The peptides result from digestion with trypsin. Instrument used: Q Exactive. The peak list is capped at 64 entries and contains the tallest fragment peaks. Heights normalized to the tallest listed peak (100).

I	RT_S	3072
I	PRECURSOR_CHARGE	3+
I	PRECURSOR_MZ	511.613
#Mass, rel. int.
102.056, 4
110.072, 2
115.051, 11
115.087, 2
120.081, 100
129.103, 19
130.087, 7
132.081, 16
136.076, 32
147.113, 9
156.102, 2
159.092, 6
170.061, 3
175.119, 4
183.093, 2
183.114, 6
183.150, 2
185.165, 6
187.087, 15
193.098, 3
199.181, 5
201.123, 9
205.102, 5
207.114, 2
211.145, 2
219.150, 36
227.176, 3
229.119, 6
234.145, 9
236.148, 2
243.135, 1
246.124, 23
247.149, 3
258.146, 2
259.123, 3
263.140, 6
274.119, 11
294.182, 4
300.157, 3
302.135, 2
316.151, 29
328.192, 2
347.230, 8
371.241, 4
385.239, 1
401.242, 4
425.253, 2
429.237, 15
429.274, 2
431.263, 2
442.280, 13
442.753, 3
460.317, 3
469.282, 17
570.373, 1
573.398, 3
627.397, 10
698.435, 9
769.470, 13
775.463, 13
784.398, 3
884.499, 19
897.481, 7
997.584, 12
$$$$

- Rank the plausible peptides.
  SWYVIDAAGKPLGR (confidence 0.98)

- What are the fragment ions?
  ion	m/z
imm(Y)	136.076
imm(W)	159.092
y1	175.119
a2	246.124
b2	274.119
int. IDA	300.157
y8²⁺	385.239
y4-NH3	425.253
y4	442.280
y9²⁺	442.753
y5	570.373
y6	627.397
y7	698.435
y8	769.470
y9	884.499
y10	997.584
Probable co-eluting peptide: FVSDLLISK, charge 2, m/z 511.30; its peaks: y1 147.113, y2 234.145, y3 347.230, y4 460.317, y5 573.398, y7 775.463